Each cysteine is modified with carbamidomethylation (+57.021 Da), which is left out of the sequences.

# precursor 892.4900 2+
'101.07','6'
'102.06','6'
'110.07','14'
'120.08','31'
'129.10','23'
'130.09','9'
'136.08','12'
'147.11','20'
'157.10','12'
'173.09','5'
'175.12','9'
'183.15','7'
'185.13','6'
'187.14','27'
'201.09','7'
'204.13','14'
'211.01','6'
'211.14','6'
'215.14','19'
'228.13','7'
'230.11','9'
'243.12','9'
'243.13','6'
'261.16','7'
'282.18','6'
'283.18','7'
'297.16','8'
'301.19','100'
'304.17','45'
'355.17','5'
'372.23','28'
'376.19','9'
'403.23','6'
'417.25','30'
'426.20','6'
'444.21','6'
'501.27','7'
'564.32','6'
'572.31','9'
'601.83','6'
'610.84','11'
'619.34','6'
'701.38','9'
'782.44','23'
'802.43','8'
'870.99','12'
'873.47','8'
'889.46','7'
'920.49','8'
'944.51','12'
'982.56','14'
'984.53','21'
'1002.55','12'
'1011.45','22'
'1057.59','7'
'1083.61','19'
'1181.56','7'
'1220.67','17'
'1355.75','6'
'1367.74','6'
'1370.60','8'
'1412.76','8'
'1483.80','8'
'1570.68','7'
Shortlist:
- [Carbamyl]-LFLFHTSLPIAEAPGK, 0.99
PTMs: carbamylation on the N-terminus
Molecular formula: C85H130N20O22
Theoretical neutral mass: 1782.9669 Da
Organism: Homo sapiens
Residues the ladder does not order: P9-I10
Fragment matches: 102.06 = immonium E, 110.07 = immonium H, 120.08 = immonium F, 129.10 = a1, 130.09 = y1-NH3, 147.11 = y1, 157.10 = b1, 173.09 = int AE-CO, 183.15 = int LP-CO, 185.13 = int IA, 201.09 = int AE, 204.13 = y2, 211.14 = int LP, 261.16 = int FL, 282.18 = int PIA, 283.18 = y3-H2O, 301.19 = y3, 304.17 = b2, 355.17 = int EAPG, 372.23 = y4, 417.25 = b3, 501.27 = y5, 564.32 = b4, 572.31 = y6, 601.83 = y12-H2O++, 610.84 = y12++, 701.38 = b5, 782.44 = y8, 802.43 = b6, 889.46 = b7, 982.56 = y10, 984.53 = b8-H2O, 1002.55 = b8, 1083.61 = y11, 1220.67 = y12, 1367.74 = y13, 1412.76 = b12, 1483.80 = b13

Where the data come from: The sample comes from Homo sapiens. Conditions of this sample: material: bladder tissue; method: LC-MS/MS, Q Exactive HF. Proteolysis was carried out with trypsin. Frag. method: HCD.